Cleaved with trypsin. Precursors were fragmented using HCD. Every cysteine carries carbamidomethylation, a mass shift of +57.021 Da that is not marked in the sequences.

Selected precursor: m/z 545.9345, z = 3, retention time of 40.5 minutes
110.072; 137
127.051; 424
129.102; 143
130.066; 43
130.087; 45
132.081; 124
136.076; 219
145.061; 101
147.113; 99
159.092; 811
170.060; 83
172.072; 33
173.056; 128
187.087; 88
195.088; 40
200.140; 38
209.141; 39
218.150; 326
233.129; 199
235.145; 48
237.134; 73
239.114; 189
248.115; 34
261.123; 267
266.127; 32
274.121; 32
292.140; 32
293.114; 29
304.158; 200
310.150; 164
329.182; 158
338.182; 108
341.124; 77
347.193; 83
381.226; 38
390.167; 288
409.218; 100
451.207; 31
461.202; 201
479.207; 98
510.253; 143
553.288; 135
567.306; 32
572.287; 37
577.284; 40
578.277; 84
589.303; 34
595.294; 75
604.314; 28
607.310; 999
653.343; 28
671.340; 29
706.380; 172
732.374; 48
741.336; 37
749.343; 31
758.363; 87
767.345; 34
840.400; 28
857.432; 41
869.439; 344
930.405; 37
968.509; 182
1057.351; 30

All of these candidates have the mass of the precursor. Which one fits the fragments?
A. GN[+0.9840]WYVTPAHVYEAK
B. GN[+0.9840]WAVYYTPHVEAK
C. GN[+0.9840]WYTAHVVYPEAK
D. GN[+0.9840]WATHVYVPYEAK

(D)
Matched b and y ions stand at 7 for A, 5 for B, 9 for C and 14 for D.

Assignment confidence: 99%
Fragment assignments: 147.113: y1 | 218.150: y2 | 347.193: y3 | 510.253: y4 | 607.310: y5 | 304.158: y5^2 | 706.380: y6 | 869.439: y7 | 968.509: y8 | 553.288: y9^2 | 732.374: y12^2 | 173.056: b2 | 767.345: b7 | 930.405: b8 | 129.102: y1-H2O | 130.087: y1-NH3 | 200.140: y2-H2O | 329.182: y3-H2O | 589.303: y5-H2O | 595.294: y10-NH3^2 | 341.124: b3-H2O | 749.343: b7-H2O | 145.061: a2 | 209.141: HV-CO internal | 233.129: PY-CO internal | 237.134: HV internal | 239.114: TH internal | 261.123: PY internal | 292.140: ATH-H2O internal | 293.114: YE internal | 310.150: ATH internal | 338.182: THV internal | 390.167: PYE internal | 409.218: ATHV internal | 461.202: PYEA internal | 110.072: Imm-H | 136.076: Imm-Y | 159.092: Imm-W